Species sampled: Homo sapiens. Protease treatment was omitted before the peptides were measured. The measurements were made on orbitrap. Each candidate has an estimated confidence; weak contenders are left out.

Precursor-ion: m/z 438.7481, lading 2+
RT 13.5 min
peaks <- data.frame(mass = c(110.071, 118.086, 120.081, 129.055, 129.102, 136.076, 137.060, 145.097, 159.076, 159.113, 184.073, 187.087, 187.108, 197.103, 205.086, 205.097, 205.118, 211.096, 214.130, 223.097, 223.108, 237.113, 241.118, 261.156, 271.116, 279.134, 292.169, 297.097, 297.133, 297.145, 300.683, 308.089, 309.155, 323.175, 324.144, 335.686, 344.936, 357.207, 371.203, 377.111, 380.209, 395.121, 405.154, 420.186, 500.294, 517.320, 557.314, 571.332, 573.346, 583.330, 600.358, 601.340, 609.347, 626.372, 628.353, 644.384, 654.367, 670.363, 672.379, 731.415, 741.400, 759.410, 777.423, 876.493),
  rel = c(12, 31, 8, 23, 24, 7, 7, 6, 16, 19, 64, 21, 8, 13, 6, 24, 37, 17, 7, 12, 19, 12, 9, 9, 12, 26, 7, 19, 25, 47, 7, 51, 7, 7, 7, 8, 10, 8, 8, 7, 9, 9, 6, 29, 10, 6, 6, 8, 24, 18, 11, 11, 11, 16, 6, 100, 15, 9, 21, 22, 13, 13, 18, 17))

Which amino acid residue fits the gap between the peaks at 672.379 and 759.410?
Between the peaks lies a gap of 87.031, matching serine (S), for which the residue mass is 87.032.

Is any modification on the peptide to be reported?
No, none to report.

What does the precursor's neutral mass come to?
The m/z less the proton mass (1.00728), all multiplied by 2, is 875.482 Da.

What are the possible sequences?
GRKTGTASV
ID confidence: 0.99

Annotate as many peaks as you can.
118.086 → y(1)+
205.118 → y(2)+
214.130 → b(2)+
500.294 → b(5)+
601.340 → b(6)+
672.379 → b(7)+
759.410 → b(8)+
380.209 → b(8)++
187.108 → y(2)-H2O+
197.103 → b(2)-NH3+
583.330 → b(6)-H2O+
292.169 → b(6)-H2O++
654.367 → b(7)-H2O+
741.400 → b(8)-H2O+
371.203 → b(8)-H2O++
573.346 → a(6)+
644.384 → a(7)+
731.415 → a(8)+
876.493 → parent+

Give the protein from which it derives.
Mediator of RNA polymerase II transcription subunit 14 (MED14, O60244), residues 346 to 354.

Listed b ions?
b2, b5, b6, b7 and b8.

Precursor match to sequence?
The mass error is -0.9 ppm, as the calculated m/z is 438.7485.

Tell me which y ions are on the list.
y1 and y2.